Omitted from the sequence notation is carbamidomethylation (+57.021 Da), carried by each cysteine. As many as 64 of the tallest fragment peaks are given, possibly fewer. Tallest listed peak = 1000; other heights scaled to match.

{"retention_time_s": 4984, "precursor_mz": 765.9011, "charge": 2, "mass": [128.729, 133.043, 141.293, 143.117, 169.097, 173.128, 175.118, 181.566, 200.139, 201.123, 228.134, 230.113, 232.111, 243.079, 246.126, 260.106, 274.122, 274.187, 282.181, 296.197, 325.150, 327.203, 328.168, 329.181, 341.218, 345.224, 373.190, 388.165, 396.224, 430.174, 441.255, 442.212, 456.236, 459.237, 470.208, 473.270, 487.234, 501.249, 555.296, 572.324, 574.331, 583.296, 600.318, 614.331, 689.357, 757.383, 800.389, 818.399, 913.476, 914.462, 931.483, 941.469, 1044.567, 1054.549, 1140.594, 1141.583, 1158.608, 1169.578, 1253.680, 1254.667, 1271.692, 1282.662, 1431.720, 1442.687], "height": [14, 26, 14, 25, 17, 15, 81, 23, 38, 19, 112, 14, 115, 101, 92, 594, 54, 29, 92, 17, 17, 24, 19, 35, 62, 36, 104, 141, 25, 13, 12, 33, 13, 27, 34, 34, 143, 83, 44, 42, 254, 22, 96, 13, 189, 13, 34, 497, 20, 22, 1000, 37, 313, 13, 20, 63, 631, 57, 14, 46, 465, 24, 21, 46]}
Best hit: VCINILEDTQAVR, 99%
PTMs: only the fixed ones
Formula: C64H111N19O22S
Error: +0.3 ppm
Share of listed intensity explained: 87%
Backbone bonds with an ion: 11 of 12
Protein match: WD repeat-containing protein 47 (WDR47, O94967)
Location: 598-610
Peptide ends: one end was not made by the enzyme
Order not fixed by the main ion series: T9-Q10
Peak assignments: y1 at 175.118, y2 at 274.187, y3 at 345.224, y5 at 574.331, y6 at 689.357, y7 at 818.399, y8 at 931.483, y9 at 1044.567, y10 at 1158.608, y11 at 1271.692, y12 at 1431.720, b2 at 260.106, b3 at 373.190, b4 at 487.234, b5 at 600.318, y7-18 at 800.389, y8-18 at 913.476, y8-17 at 914.462, y10-18 at 1140.594, y10-17 at 1141.583, y11-18 at 1253.680, y11-17 at 1254.667, b4-17 at 470.208, a2 at 232.111, a4 at 459.237, a5 at 572.324, p-17(2+) at 757.383, internal IN-28 at 200.139, internal IN at 228.134, internal TQ at 230.113, internal CI-28 at 246.126, internal CI at 274.122, internal INI at 341.218, internal CIN at 388.165, internal CINI at 501.249, Imm-C(cam) at 133.043

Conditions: The analysed material came from Homo sapiens. Cleavage enzyme: chymotrypsin. How were the spectra acquired? On Orbitrap Eclipse, using HCD.